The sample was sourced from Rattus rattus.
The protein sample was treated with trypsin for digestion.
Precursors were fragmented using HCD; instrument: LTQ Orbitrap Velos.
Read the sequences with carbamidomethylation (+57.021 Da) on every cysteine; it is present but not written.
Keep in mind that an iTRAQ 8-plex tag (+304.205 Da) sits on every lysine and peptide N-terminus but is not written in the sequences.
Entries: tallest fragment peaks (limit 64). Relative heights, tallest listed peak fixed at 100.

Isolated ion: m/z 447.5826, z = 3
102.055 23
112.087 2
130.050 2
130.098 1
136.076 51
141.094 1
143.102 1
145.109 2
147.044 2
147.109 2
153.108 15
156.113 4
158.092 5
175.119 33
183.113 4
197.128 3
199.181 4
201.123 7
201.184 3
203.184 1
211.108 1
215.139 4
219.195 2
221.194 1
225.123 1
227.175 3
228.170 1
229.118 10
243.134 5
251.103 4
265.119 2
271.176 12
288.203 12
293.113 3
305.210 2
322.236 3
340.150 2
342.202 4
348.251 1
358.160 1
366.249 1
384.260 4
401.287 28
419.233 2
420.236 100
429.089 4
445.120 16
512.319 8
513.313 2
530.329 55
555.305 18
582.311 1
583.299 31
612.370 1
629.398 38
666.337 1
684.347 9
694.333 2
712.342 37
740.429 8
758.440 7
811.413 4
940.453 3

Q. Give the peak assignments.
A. 175.119 is y1 | 288.203 is y2 | 401.287 is y3 | 530.329 is y4 | 629.398 is y5 | 758.440 is y6 | 420.236 is b1 | 583.299 is b2 | 712.342 is b3 | 811.413 is b4 | 940.453 is b5 | 158.092 is y1-NH3 | 271.176 is y2-NH3 | 384.260 is y3-NH3 | 512.319 is y4-H2O | 612.370 is y5-NH3 | 740.429 is y6-H2O | 694.333 is b3-H2O | 555.305 is a2 | 684.347 is a3 | 199.181 is int. LL-CO | 201.123 is int. EV-CO | 211.108 is int. EV-H2O | 215.139 is int. EL-CO | 225.123 is int. EL-H2O | 227.175 is int. LL | 229.118 is int. EV | 243.134 is int. EL | 265.119 is int. YE-CO | 293.113 is int. YE | 340.150 is int. EVE-H2O | 342.202 is int. VEL | 358.160 is int. EVE | 102.055 is immonium E | 112.087 is immonium R-NH3 | 136.076 is immonium Y | 305.210 is cleaved tag | 513.313 is y4-H2O M+1

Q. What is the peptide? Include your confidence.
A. DYEVELLR - 0.99

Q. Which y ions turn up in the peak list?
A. y1, y2, y3, y4, y5 and y6.